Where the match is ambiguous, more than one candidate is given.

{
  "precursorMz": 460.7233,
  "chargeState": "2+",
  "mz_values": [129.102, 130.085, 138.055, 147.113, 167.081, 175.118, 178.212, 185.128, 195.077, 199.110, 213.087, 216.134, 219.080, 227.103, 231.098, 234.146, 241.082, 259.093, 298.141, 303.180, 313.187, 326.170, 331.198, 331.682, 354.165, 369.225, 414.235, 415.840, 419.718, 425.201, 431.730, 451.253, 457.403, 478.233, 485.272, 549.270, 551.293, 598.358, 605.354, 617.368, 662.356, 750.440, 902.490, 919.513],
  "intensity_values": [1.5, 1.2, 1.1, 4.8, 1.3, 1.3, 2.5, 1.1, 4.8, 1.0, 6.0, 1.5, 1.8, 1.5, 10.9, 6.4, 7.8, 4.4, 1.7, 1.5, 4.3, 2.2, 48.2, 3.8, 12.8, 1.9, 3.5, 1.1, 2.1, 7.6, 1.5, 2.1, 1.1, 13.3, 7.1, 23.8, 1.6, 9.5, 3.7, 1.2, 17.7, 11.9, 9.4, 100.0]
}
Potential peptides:
* EELAM[Oxidation]PSK [0.99]
Molecular formula: C38H65N9O15S | Monoisotopic mass: 919.4321 Da | Error: -0.0 ppm | Explained intensity: 54% | Source protein: Mitochondrial intermembrane space import and assembly protein 40 (LOC113506197, A0A7E5WVH7) | Taxon: Trichoplusia ni | Neutral mass: 919.432 Da | Order not fixed by the main ion series: none
Peak assignments: 129.102 is y1-H2O, 130.085 is y1-NH3, 147.113 is y1, 185.128 is internal-LA, 216.134 is y2-H2O, 219.080 is internal-AM[Oxidation], 231.098 is a2, 234.146 is y2, 241.082 is b2-H2O, 259.093 is b2, 313.187 is y3-H2O, 331.198 is y3, 331.682 is y6++, 354.165 is b3-H2O, 414.235 is y4-CH4SO, 425.201 is b4-H2O, 478.233 is y4, 485.272 is y5-CH4SO, 549.270 is y5, 598.358 is y6-CH4SO, 662.356 is y6

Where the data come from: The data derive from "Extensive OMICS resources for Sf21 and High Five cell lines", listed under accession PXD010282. Species listed for the study: Spodoptera frugiperda and Trichoplusia ni. The peptides result from digestion with trypsin. The software merged each recognised isotope cluster into one peak at charge 1.